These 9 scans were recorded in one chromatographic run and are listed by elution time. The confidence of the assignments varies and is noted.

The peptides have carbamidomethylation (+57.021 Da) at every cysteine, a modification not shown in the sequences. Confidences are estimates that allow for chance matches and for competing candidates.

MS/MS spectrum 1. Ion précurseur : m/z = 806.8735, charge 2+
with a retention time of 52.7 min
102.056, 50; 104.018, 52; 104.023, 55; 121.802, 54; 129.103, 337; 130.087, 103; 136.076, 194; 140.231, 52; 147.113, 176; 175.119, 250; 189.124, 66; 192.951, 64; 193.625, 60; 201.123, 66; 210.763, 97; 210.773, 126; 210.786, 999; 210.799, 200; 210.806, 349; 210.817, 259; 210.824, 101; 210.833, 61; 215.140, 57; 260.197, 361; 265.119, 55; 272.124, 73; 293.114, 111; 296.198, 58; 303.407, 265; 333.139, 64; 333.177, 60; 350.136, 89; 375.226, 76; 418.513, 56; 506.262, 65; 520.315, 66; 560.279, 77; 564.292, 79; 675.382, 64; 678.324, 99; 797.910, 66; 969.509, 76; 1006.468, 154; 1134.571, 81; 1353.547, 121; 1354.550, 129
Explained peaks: 147.11 -> y1, 260.20 -> y2, 375.23 -> y3, 1006.47 -> y9, 1134.57 -> y10, 293.11 -> b2, 350.14 -> b3, 1353.55 -> b12, 129.10 -> y1-H2O, 130.09 -> y1-NH3, 265.12 -> a2, 102.06 -> imm. E, 136.08 -> imm. Y, 1354.55 -> b12 isotope
Likeliest peptide: YEGEKAEQSTDDLK
Probability: 99%

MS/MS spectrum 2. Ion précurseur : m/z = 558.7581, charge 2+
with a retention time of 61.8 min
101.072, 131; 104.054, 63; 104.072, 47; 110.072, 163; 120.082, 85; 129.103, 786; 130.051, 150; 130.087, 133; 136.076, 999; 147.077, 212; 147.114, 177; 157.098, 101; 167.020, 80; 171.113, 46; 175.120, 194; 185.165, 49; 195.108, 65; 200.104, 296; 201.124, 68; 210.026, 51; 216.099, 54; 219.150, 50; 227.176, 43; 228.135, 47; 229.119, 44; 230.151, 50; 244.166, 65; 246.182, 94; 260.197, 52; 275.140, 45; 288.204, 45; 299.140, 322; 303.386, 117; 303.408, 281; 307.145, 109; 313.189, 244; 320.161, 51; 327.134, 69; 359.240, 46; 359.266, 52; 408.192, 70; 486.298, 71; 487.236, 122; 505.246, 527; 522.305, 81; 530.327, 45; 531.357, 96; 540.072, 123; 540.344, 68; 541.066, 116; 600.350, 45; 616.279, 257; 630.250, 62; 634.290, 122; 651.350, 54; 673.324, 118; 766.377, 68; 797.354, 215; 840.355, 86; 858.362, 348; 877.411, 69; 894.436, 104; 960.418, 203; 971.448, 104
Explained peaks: 147.11 -> y1, 307.15 -> y2, 408.19 -> y3, 505.25 -> y4, 634.29 -> y5, 797.35 -> y6, 960.42 -> y7, 157.10 -> b2, 320.16 -> b3, 130.09 -> y1-NH3, 487.24 -> y4-H2O, 616.28 -> y5-H2O, 129.10 -> a2, 299.14 -> int YY-CO, 327.13 -> int YY, 136.08 -> imm. Y
Likeliest peptide: GVYYEPTCK
Probability: 99%

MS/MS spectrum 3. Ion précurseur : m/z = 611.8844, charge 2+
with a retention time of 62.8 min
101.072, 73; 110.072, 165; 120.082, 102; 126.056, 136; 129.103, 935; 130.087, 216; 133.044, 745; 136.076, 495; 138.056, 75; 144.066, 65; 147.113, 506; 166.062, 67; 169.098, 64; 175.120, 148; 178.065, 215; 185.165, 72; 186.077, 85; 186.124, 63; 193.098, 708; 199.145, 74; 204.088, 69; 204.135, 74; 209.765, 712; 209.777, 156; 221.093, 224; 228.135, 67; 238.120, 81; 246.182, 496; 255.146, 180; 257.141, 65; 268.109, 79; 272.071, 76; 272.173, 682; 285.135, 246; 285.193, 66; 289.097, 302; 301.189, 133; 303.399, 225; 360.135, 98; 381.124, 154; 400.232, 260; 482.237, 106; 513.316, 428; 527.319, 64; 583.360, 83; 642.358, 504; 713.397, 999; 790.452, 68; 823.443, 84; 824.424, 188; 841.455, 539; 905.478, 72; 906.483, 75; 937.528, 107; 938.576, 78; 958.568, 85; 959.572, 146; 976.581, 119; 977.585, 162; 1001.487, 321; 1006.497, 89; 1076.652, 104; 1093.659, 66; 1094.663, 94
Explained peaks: 147.11 -> y1, 204.14 -> y2, 938.58 -> y10, 1094.66 -> y12, 186.12 -> b2, 285.19 -> b3, 1076.65 -> b12, 129.10 -> y1-H2O, 130.09 -> y1-NH3, 169.10 -> b2-NH3
Likeliest peptide: KGVLLVGPPGTGK
Probability: 35%

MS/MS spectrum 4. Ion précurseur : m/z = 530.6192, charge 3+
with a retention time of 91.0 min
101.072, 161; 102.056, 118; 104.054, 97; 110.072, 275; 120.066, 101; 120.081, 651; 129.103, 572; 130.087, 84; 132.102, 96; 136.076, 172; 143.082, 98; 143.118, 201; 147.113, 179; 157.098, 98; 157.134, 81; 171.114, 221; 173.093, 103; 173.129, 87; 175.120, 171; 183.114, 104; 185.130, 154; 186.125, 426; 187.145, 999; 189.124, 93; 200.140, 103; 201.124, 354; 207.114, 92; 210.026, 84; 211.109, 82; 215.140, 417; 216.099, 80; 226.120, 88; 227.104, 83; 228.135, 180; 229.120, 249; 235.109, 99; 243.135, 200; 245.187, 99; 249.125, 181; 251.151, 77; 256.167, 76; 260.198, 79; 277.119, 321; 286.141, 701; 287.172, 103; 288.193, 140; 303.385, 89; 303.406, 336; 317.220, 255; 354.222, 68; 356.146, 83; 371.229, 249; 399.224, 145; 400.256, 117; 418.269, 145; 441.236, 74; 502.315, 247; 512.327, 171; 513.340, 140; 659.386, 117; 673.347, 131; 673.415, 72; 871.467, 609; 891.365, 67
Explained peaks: 175.12 -> y1, 659.39 -> y5, 871.47 -> y7, 215.14 -> b2, 187.15 -> a2, 371.23 -> int LKE, 101.07 -> imm. Q, 102.06 -> imm. E, 120.08 -> imm. F
Likeliest peptide: TLFEVQPDLKENR with an M+1 precursor
Probability: 35%

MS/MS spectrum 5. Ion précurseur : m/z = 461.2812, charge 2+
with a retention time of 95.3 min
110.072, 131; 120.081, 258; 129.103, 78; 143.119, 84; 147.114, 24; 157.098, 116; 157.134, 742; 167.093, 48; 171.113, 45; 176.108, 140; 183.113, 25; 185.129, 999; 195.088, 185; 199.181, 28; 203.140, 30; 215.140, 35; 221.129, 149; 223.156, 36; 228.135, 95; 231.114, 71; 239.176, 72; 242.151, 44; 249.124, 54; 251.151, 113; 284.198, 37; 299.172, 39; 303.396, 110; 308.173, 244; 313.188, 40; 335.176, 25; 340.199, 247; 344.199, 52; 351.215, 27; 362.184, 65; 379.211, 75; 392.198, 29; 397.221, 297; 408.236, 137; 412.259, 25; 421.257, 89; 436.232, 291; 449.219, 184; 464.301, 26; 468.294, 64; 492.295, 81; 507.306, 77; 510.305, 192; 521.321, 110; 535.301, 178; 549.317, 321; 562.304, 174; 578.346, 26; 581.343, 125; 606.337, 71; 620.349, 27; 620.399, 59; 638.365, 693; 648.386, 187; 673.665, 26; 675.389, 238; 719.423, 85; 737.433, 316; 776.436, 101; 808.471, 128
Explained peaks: 203.14 -> y2, 340.20 -> y3, 397.22 -> y4, 510.31 -> y5, 581.34 -> y6, 638.37 -> y7, 737.43 -> y8, 808.47 -> y9, 185.13 -> b2, 284.20 -> b3, 412.26 -> b5, 719.42 -> b8, 379.21 -> y4-H2O, 157.13 -> a2, 129.10 -> int VG-CO, 143.12 -> int AV-CO, 157.10 -> int VG, 167.09 -> int GH-CO, 171.11 -> int AV, 195.09 -> int GH, 223.16 -> int HL-CO, 228.14 -> int AVG, 242.15 -> int GAI, 251.15 -> int HL, 299.17 -> int AVGA, 308.17 -> int IGH, 421.26 -> int IGHL, 110.07 -> imm. H
Likeliest peptide: LAVGAIGHLA
Probability: 99%

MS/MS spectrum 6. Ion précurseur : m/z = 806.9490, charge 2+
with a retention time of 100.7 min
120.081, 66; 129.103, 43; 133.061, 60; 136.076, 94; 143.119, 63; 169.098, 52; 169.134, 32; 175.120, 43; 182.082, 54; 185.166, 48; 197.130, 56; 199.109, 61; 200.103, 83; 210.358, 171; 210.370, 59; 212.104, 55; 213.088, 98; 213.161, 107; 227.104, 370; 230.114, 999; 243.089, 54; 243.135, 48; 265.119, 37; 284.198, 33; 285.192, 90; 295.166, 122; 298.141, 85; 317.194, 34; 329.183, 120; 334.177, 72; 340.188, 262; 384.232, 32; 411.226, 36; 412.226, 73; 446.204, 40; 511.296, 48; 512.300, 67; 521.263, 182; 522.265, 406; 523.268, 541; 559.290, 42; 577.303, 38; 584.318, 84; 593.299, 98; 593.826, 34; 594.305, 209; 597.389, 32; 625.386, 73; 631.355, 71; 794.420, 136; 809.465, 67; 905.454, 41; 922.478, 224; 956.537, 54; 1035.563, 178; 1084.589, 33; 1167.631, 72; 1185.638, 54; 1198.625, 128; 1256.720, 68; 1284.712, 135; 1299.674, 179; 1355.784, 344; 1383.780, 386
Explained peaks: 133.06 -> y1, 230.11 -> y2, 329.18 -> y3, 809.47 -> b8, 956.54 -> b9, 1084.59 -> b10, 1185.64 -> b11, 1284.71 -> b12, 1383.78 -> b13, 212.10 -> y2-H2O, 213.09 -> y2-NH3, 411.23 -> y4-NH3, 1167.63 -> b11-H2O, 584.32 -> b11-H2O^2, 1256.72 -> a12, 1355.78 -> a13, 120.08 -> imm. F
Likeliest peptide: GRIPVNATFQTVVPN
Probability: 99%

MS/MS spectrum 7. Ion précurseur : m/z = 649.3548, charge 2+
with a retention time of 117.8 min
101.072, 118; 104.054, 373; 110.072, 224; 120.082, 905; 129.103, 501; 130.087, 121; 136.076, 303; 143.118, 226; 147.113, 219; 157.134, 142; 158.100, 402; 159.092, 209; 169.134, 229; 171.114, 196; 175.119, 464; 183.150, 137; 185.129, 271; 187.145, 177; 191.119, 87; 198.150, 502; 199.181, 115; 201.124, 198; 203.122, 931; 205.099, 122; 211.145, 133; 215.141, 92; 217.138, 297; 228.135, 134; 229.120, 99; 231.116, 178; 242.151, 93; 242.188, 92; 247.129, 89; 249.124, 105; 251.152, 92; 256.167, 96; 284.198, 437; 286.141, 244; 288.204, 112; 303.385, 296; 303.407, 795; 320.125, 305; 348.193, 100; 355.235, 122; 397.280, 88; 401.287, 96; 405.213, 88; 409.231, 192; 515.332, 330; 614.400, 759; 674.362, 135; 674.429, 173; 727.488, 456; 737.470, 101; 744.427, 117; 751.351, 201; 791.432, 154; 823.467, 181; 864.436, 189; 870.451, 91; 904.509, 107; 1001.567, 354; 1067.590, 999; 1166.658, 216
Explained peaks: 175.12 -> y1, 288.20 -> y2, 401.29 -> y3, 515.33 -> y4, 614.40 -> y5, 727.49 -> y6, 1067.59 -> y9, 1166.66 -> y10, 231.12 -> b2, 203.12 -> a2, 104.05 -> imm. M
Likeliest peptide: MVD[Dehydrated]NEIVNILR
Probability: 60%
Also possible: MVDNE[Dehydrated]IVNILR, 30%
The site of the modification is ambiguous.

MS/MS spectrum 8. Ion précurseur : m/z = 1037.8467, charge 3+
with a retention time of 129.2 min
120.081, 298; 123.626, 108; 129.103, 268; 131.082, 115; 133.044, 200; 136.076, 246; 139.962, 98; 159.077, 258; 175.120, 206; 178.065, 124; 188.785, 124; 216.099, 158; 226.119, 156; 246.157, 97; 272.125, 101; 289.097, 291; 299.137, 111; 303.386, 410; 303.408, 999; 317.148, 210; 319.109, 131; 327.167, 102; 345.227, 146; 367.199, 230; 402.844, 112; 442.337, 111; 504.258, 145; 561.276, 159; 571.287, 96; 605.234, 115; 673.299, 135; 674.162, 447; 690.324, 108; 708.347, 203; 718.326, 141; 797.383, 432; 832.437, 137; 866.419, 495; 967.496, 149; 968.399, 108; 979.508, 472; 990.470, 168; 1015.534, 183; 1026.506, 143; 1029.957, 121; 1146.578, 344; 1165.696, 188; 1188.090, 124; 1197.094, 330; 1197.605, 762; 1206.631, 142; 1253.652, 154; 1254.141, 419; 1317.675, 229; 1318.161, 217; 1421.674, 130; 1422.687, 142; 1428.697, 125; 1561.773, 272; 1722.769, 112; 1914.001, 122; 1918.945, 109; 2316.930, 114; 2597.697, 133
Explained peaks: 367.20 -> y3, 504.26 -> y4, 561.28 -> y5, 708.35 -> y6, 866.42 -> y8, 979.51 -> y9, 1206.63 -> y11, 1561.77 -> y14, 1015.53 -> y18^2, 1146.58 -> y20^2, 1197.09 -> y21^2, 1253.65 -> y22^2, 1317.68 -> y23^2, 159.08 -> b2, 216.10 -> b3, 317.15 -> b4, 605.23 -> b6, 718.33 -> b7, 129.10 -> y1-H2O, 1188.09 -> y21-H2O^2, 299.14 -> b4-H2O, 131.08 -> a2, 690.32 -> a7, 319.11 -> int GTC, 120.08 -> imm. F, 133.04 -> imm. C(cam), 136.08 -> imm. Y, 1197.61 -> y21^2 isotope
Likeliest peptide: ASGTCQLTFDNVRVPEENILGTFGHGYK with an M+1 precursor
Probability: 99%

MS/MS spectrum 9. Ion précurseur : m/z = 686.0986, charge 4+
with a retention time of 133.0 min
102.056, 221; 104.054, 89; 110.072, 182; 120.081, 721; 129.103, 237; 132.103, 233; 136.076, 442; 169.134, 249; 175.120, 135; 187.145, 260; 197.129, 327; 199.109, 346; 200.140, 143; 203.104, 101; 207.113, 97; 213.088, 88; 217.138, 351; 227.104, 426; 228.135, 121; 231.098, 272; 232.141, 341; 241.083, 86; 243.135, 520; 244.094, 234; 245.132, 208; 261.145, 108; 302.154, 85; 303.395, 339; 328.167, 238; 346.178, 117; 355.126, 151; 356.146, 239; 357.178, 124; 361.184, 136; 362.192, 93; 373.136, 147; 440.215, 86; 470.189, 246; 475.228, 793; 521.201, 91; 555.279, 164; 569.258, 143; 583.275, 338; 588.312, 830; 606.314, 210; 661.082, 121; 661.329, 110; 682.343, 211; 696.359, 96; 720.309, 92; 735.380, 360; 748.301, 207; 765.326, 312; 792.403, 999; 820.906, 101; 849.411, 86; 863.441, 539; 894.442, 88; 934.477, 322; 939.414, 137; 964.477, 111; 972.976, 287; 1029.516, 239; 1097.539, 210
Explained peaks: 175.12 -> y1, 232.14 -> y2, 361.18 -> y3, 475.23 -> y4, 588.31 -> y5, 735.38 -> y6, 792.40 -> y7, 863.44 -> y8, 934.48 -> y9, 1097.54 -> y10, 972.98 -> y18^2, 1029.52 -> y19^2, 197.13 -> b2, 569.26 -> b5, 682.34 -> b6, 894.44 -> b16-H2O^2, 169.13 -> a2, 199.11 -> int PE-CO, 200.14 -> int NI-CO, 227.10 -> int PE, 228.14 -> int NI, 244.09 -> int EN, 355.13 -> int EEN-H2O, 356.15 -> int PEE, 357.18 -> int ENI, 373.14 -> int EEN, 470.19 -> int PEEN, 583.28 -> int PEENI, 696.36 -> int PEENIL, 102.06 -> imm. E, 110.07 -> imm. H, 120.08 -> imm. F, 136.08 -> imm. Y
Likeliest peptide: VPEENILGTFGHGYKYAAGFLNEGR with an M+2 precursor
Probability: 99%

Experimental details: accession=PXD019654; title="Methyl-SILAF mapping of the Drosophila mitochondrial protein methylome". Sampled organism(s): Drosophila melanogaster. Proteolysis: trypsin. MS/MS fragmentation: HCD.